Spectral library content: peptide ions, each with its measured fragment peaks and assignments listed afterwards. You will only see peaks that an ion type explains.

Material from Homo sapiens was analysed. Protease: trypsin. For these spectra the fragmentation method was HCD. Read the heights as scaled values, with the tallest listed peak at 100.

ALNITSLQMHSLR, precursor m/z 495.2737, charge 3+
1) 157.134 / 100 "a2+"
2) 173.129 / 14 "internal SL-CO"
3) 175.119 / 31 "y1+"
4) 183.113 / 15 "internal SL-H2O"
5) 185.129 / 31 "b2+"
6) 187.144 / 6 "internal IT-CO"
7) 189.087 / 7 "internal TS"
8) 200.139 / 63 "internal LN-CO"
9) 201.123 / 6 "internal SL"
10) 215.139 / 5 "internal IT"
11) 228.134 / 27 "internal LN"
12) 242.150 / 7 "internal LQ"
13) 288.203 / 7 "y2+"
14) 299.171 / 24 "b3+"
15) 311.171 / 5 "internal NIT-H2O"
16) 329.182 / 8 "internal NIT"
17) 375.235 / 30 "y3+"
18) 377.194 / 6 "y6-H2O++"
19) 377.688 / 11 "y6-NH3++"
20) 442.743 / 11 "y7++"
21) 477.251 / 6 "y8-H2O++"
22) 486.258 / 13 "y8++"
23) 512.294 / 43 "y4+"
24) 527.777 / 5 "y9-H2O++"
25) 528.273 / 5 "y9-NH3++"
26) 536.782 / 24 "y9++"
27) 593.329 / 6 "y10++"
28) 643.334 / 56 "y5+"
29) 753.380 / 4 "y6-H2O+"
30) 754.361 / 12 "y6-NH3+"
31) 771.392 / 41 "y6+"
32) 884.477 / 17 "y7+"
33) 971.510 / 28 "y8+"
34) 1072.558 / 32 "y9+"
Reliability: 0.99

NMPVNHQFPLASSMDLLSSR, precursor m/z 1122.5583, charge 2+
1) 169.135 / 4 "internal PV-CO"
2) 175.120 / 5 "y1+"
3) 197.130 / 4 "internal PV"
4) 218.097 / 7 "a2+"
5) 246.092 / 9 "b2+"
6) 252.111 / 7 "internal NH"
7) 262.153 / 4 "y2+"
8) 266.126 / 4 "internal HQ"
9) 311.173 / 15 "internal PVN"
10) 343.145 / 8 "b3+"
11) 349.186 / 11 "y3+"
12) 380.172 / 7 "internal NHQ"
13) 413.196 / 3 "internal HQF"
14) 442.214 / 3 "b4+"
15) 448.235 / 7 "internal PVNH"
16) 462.271 / 6 "y4+"
17) 527.241 / 5 "internal NHQF"
18) 575.355 / 36 "y5+"
19) 665.327 / 6 "a6+"
20) 676.291 / 5 "b6-NH3+"
21) 690.387 / 5 "y6+"
22) 693.318 / 22 "b6+"
23) 723.362 / 14 "internal PVNHQF"
24) 804.351 / 10 "b7-NH3+"
25) 821.379 / 28 "b7+"
26) 844.932 / 16 "y15++"
27) 901.953 / 11 "y16++"
28) 902.453 / 15 "y16++ iso1"
29) 908.456 / 7 "y8+"
30) 940.458 / 5 "a8+"
31) 951.419 / 10 "b8-NH3+"
32) 968.448 / 29 "b8+"
33) 991.502 / 13 "y18-NH3++"
34) 995.488 / 19 "y9+"
35) 1000.015 / 86 "y18++"
36) 1065.531 / 7 "y19++"
37) 1066.529 / 18 "y10+"
38) 1113.544 / 7 "parent-H2O++"
39) 1114.045 / 56 "parent-NH3++"
40) 1178.584 / 4 "b10+"
41) 1249.623 / 5 "b11+"
42) 1276.666 / 100 "y12+"
43) 1423.735 / 56 "y13+"
44) 1534.774 / 8 "y14-NH3+"
45) 1551.793 / 24 "y14+"
46) 1669.754 / 4 "b15+"
47) 1688.852 / 12 "y15+"
48) 1802.903 / 6 "y16+"
Reliability: 0.99